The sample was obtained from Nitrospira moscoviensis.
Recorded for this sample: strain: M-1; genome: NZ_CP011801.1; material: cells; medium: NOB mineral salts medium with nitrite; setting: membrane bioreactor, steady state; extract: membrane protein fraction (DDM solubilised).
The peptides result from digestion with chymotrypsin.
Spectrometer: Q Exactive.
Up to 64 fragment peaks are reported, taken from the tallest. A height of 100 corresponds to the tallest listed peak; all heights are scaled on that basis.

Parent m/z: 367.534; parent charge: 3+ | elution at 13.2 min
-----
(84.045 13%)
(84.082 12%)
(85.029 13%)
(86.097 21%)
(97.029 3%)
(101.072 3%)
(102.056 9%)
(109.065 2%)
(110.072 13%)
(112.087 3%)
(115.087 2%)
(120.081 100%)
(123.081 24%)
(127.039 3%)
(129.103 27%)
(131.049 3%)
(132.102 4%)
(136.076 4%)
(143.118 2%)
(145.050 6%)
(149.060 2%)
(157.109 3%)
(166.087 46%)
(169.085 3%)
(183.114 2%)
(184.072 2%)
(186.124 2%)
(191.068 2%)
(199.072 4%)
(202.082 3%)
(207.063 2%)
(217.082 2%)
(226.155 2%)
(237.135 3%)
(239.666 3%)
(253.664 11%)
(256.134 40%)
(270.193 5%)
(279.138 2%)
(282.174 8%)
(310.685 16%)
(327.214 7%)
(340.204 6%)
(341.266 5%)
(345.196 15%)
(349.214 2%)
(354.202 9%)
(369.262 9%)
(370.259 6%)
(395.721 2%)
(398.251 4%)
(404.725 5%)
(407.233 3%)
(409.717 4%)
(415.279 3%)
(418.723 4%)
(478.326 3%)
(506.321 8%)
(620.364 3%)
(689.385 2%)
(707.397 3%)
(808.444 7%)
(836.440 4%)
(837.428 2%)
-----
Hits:
1) RLVHGGSEVF (0.75)
2) RIVHGGSEVF (0.20)
Leucine and isoleucine cannot be told apart here.
What each peak is, assuming the first: 166.087 y1; 270.193 b2; 369.262 b3; 506.321 b4; 253.664 b4^2; 282.174 b5^2; 620.364 b6; 310.685 b6^2; 707.397 b7; 354.202 b7^2; 836.440 b8; 418.723 b8^2; 689.385 b7-H2O; 345.196 b7-H2O^2; 409.717 b8-H2O^2; 341.266 a3; 478.326 a4; 808.444 a8; 184.072 internal GGS-H2O; 199.072 internal SE-H2O; 202.082 internal GGS; 217.082 internal SE; 237.135 internal VH; 84.045 imm E-H2O; 86.097 imm L/I; 102.056 imm E; 110.072 imm H; 112.087 imm R-NH3; 120.081 imm F